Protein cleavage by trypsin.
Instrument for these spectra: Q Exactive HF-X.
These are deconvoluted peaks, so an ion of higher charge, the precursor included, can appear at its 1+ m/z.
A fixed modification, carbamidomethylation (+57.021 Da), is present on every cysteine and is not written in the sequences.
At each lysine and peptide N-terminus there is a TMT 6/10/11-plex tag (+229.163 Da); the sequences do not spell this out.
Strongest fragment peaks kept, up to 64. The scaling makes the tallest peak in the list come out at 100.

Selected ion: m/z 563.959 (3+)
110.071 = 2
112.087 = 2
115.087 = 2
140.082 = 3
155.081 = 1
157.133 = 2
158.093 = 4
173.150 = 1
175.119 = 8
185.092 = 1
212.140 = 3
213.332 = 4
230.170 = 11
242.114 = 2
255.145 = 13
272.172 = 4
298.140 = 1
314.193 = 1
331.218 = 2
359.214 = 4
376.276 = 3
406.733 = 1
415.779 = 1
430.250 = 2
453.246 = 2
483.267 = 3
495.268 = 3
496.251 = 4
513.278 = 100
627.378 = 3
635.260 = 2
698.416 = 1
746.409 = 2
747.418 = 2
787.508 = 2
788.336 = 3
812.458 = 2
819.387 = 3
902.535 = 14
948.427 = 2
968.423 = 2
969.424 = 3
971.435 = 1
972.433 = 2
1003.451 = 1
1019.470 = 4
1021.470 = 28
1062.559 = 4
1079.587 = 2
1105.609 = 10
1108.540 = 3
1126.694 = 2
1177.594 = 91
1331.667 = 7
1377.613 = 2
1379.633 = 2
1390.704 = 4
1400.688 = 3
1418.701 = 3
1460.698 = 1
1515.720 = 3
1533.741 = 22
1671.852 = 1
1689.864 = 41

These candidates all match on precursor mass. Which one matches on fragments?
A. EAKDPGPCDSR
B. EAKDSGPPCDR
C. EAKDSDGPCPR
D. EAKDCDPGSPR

Option: D; peptide: EAKDCDPGSPR. The matched b and y ions number 7 for A, 7 for B, 9 for C and 12 for D.

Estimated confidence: firm, 99%
Peak assignments: 175.119 y1 | 272.172 y2 | 513.278 y5 | 788.336 y7 | 359.214 b1 | 430.250 b2 | 787.508 b3 | 902.535 b4 | 1062.559 b5 | 1177.594 b6 | 1331.667 b8 | 1418.701 b9 | 158.093 y1-17 | 255.145 y2-17 | 495.268 y5-18 | 496.251 y5-17 | 1400.688 b9-18 | 331.218 a1 | 1390.704 a9 | 1689.864 p | 155.081 internal-PG | 185.092 internal-SP | 242.114 internal-PGS | 112.087 immonium R-17 | 230.170 whole tag